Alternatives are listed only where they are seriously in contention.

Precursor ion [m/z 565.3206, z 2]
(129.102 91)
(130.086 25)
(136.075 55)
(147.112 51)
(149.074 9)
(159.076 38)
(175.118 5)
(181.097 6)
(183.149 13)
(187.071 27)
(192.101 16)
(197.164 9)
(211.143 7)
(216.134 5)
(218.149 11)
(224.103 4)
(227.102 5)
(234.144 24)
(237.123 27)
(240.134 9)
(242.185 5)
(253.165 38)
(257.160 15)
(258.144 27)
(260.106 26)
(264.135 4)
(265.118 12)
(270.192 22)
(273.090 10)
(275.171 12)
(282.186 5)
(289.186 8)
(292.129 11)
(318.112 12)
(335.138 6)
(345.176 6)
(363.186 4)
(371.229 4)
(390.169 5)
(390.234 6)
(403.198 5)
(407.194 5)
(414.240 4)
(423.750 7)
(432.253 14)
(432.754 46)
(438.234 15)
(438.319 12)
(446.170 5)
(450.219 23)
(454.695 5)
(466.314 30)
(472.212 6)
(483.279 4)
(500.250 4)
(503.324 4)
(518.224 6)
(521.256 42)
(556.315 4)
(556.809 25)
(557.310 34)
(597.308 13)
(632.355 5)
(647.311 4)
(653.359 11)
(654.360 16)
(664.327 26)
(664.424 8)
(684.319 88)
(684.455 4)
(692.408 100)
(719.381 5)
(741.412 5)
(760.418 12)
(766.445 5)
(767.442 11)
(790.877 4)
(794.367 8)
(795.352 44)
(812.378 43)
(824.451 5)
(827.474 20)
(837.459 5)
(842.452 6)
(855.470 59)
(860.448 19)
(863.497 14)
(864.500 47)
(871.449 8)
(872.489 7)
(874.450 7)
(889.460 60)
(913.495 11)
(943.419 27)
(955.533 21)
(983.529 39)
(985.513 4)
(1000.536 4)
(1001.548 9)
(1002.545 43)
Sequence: IRPVPEYQK
Match confidence: 99%
Could also be: none close
PTMs: none
Molecular formula: C52H84N14O14
Calculated monoisotopic mass: 1128.6291 Da
Mass error: -2.2 ppm
Intensity explained: 42%
Bond coverage: 6 of 8
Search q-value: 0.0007
From protein: Alkyldihydroxyacetonephosphate synthase, peroxisomal (AGPS, O00116)
Location: 381-389
Measured neutral mass: 1128.627 Da
Residues whose order the peaks leave open: I1-R2, P3-V4
Fragment assignments: 129.102 -> y1-H2O, 130.086 -> y1-NH3, 136.075 -> Y immonium, 147.112 -> y1, 253.165 -> b2-NH3, 257.160 -> y2-H2O, 258.144 -> y2-NH3, 270.192 -> b2, 275.171 -> y2, 282.186 -> b5 2+, 438.234 -> y3, 438.319 -> a4, 466.314 -> b4, 518.224 -> int. PEYQ, 556.315 -> prec-H2O 2+, 556.809 -> prec-NH3 2+, 557.310 -> prec-NH3 2+ M+1, 664.327 -> y5, 692.408 -> b6, 827.474 -> a7, 837.459 -> b7-H2O, 855.470 -> b7, 860.448 -> y7, 955.533 -> a8, 983.529 -> b8
Likely interfering peptide: KIEQELTAAK (2+, m/z 565.82): 218.149 -> y2, 242.185 -> b2, 289.186 -> y3, 371.229 -> b3, 390.234 -> y4, 741.412 -> b6, 760.418 -> y7, 889.460 -> y8, 913.495 -> b8, 1002.545 -> y9

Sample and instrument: The sample under study is from Homo sapiens. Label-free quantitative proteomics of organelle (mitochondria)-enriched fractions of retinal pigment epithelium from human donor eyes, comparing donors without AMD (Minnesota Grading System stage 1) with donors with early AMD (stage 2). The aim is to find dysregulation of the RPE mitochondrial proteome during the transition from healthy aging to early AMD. Experimental condition: material: retinal pigment epithelium, organelle-enriched fraction; clinical group: no AMD (Minnesota Grading System stage 1). Digest: trypsin. Which instrument? Orbitrap Fusion Lumos.